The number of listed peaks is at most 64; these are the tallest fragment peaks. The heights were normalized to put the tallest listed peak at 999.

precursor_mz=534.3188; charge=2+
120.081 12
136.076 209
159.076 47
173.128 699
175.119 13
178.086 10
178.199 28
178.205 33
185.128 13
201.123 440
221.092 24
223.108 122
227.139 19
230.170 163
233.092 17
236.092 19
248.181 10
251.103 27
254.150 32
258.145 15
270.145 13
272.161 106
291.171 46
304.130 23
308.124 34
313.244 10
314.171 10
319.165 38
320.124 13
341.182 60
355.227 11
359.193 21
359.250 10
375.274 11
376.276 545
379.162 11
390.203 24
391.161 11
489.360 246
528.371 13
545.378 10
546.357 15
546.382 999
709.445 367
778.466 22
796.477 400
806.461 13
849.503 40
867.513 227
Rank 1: SLASYGLK[TMT6plex]
Confidence: 99%
Alternative assignments: n/a
Precursor error: +0.5 ppm
Cleavages seen: 6 of 7
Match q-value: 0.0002
Source protein: Protein DDI1 homolog 2 (Ddi2, A2ADY9)
Protein positions: 60-67
Measured neutral mass: 1066.623 Da
Peaks accounted for: 376.276 (y1), 489.360 (y2), 546.382 (y3), 709.445 (y4), 355.227 (y4^2), 796.477 (y5), 867.513 (y6), 201.123 (b2), 272.161 (b3), 359.193 (b4), 359.250 (y1-17), 528.371 (y3-18), 778.466 (y5-18), 849.503 (y6-18), 254.150 (b3-18), 341.182 (b4-18), 173.128 (a2), 159.076 (internal-AS), 185.128 (internal-LA), 221.092 (internal-YG), 223.108 (internal-SY-28), 233.092 (internal-SY-18), 251.103 (internal-SY), 308.124 (internal-SYG), 379.162 (internal-ASYG), 136.076 (imm Y), 230.170 (cleaved tag)

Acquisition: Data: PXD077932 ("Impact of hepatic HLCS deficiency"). Taxonomy: Mus musculus. Sample details: run type: fraction series; material: liver; genotype: Hlcs floxed; time: 24 h fasted; tmt mix: eGFP-injected control and iCre-injected Hlcs liver knockout; fraction: 2. The peptides result from digestion with trypsin. Mass spectrometer Orbitrap Fusion Lumos, fragmentation HCD.